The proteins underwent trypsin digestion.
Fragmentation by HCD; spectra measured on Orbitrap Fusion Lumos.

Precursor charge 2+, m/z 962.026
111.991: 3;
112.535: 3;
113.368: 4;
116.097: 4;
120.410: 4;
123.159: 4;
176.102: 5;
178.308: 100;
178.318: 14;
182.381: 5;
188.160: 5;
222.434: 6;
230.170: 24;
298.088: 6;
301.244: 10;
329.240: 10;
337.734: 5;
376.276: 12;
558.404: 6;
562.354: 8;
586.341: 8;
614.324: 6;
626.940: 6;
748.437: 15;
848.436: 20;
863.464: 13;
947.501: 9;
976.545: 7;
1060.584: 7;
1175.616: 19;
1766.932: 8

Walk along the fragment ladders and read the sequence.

Precursor m/z = 962.026, charge = 2+, neutral mass = 1922.037 Da.

y ions read from the C-terminal end; the starting point is water plus a proton (19.018):
y1 376.276: +357.258 = K(+229.16)
y2 562.354: +186.078 = W
y3 748.437: +186.083 = W
y4 863.464: +115.027 = D
y5 976.545: +113.081 = L/I
What is left from the last y ion to MH+: 946.50 = a gap that this step does not resolve

The b ions, taken from the N-terminus, build up from a proton (1.007):
b1 329.240: +328.233 = V with the terminal +229.16
b3 586.341: +257.101 = maybe A + W, or C(+57.02) + P, or E + Q; order not shown
b5 848.436: +262.095 = maybe D + F, or M + M; order not shown
b6 947.501: +99.065 = V
b7 1060.584: +113.083 = L/I
b8 1175.616: +115.032 = D
From the final b ion to the full peptide (MH+, water subtracted): 729.42 = a gap that this step does not resolve

Reading, N- to C-terminus: (+229.16)-V[257.101][262.095]VLDWWK(+229.16) (unresolved stretches are given as masses). Read L as L or I.

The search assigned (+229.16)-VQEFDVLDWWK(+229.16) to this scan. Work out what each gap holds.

257.101 Da is QE, whose residues add up to 257.101.
262.095 Da is FD, whose residues add up to 262.095.
The whole peptide comes to 1922.034 Da, against 1922.037 measured.

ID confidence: confident, 99%
Assigned peaks:
- whole tag, 230.170
- a1, 301.244
- b1, 329.240
- y1, 376.276
- y2, 562.354
- b3, 586.341
- y3, 748.437
- b5, 848.436
- y4, 863.464
- b6, 947.501
- y5, 976.545
- b7, 1060.584
- b8, 1175.616